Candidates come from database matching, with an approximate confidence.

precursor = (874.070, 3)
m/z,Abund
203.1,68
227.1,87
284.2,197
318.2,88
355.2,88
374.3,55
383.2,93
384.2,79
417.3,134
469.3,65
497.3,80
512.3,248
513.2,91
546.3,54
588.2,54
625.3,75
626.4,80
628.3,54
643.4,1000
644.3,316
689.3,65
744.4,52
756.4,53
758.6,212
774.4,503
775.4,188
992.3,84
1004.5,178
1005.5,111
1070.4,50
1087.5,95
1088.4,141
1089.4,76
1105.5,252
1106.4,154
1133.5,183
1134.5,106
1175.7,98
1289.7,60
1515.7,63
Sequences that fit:
#1 TTDVTGNC[+71.0371]ELPEGVEMVMPGDNIK	70%
#2 anything else	30%
Observed mass: 2619.188 Da
Peak assignments:
y6 643.4
y7 774.4
y6 13C 644.3
b10 1105.5
y14^2+ 758.6
y7 13C 775.4
y10 1133.5
y9 1004.5
b10 13C 1106.4
b10-NH3 1088.4
b4 417.3
y9 13C 1005.5
y10 13C 1134.5
b10-H2O 1087.5
b3 318.2
b9 992.3
y6-NH3 626.4
b10-NH3 13C 1089.4
y6-H2O 625.3
b2 203.1
b7 689.3
y14 1515.7
y12 1289.7
y3 374.3
y5 546.3
y7-H2O 756.4
b14^2+ 744.4

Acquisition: The proteins were cleaved with trypsin. Instrument used: Orbitrap Fusion. Fragmentation used: HCD. The fragment scans are low resolution (about ±0.5 m/z).